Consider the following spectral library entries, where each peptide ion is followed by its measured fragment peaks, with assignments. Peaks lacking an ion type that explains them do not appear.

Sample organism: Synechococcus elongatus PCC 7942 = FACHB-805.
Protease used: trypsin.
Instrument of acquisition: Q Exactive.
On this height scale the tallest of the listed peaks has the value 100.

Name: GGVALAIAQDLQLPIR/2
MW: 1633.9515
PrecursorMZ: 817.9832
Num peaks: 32
101.0713 4 imm. Q
143.1178 9 int VA-CO
157.1335 17 int AL-CO
171.1125 8 int VA
175.1190 30 y1
183.1496 13 int LP-CO
185.1284 26 int AL
186.1238 7 a3
211.1440 14 int LP
214.1185 54 b3
228.1341 8 int GVA
242.1496 10 int LQ
256.1657 13 int ALA
257.1603 15 a4
285.1555 55 b4
368.2283 18 y3-NH3
369.2495 4 int ALAI
370.2446 23 a5
385.2552 51 y3
398.2399 17 b5
428.2133 7 int IAQD
441.2808 28 a6
469.2771 28 b6
498.3393 27 y4
626.3991 16 y5
739.4813 51 y6
854.5074 27 y7
982.5672 42 y8
1053.6042 100 y9
1166.6881 62 y10
1237.7257 64 y11
1350.8066 17 y12
Confidence in the match: 0.99